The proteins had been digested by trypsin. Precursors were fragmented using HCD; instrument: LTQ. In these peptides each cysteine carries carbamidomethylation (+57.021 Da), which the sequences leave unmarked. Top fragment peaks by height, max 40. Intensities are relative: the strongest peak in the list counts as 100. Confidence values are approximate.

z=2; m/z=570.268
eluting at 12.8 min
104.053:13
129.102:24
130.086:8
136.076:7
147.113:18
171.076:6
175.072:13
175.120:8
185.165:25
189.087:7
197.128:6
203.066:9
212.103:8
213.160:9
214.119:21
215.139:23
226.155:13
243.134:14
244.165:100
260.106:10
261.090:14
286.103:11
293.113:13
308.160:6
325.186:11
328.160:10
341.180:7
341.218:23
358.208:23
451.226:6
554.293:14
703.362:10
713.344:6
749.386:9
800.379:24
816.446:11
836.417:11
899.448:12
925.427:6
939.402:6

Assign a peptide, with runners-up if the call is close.
  DSTSSMTSVPK (very strong)

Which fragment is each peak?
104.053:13 [Imm-M]
129.102:24 [y1-H2O]
130.086:8 [y1-NH3]
136.076:7 [?]
147.113:18 [y1]
171.076:6 [?]
175.072:13 [a2]
175.120:8 [?]
185.165:25 [?]
189.087:7 [?]
197.128:6 [?]
203.066:9 [b2]
212.103:8 [?]
213.160:9 [?]
214.119:21 [?]
215.139:23 [?]
226.155:13 [y2-H2O]
243.134:14 [?]
244.165:100 [y2]
260.106:10 [?]
261.090:14 [?]
286.103:11 [b3-H2O]
293.113:13 [?]
308.160:6 [?]
325.186:11 [?]
328.160:10 [?]
341.180:7 [?]
341.218:23 [?]
358.208:23 [?]
451.226:6 [?]
554.293:14 [?]
703.362:10 [?]
713.344:6 [?]
749.386:9 [y7]
800.379:24 [?]
816.446:11 [?]
836.417:11 [y8]
899.448:12 [?]
925.427:6 [?]
939.402:6 [?]

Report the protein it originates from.
26S proteasome non-ATPase regulatory subunit 2 homolog B (RPN1B, Q6XJG8), residues 78 to 88; it is shared, with other genes numbering 2.

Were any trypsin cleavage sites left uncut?
No missed cleavages.

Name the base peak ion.
The m/z 244.165 peak is y2, meaning the last 2 residues (PK), charge 1+.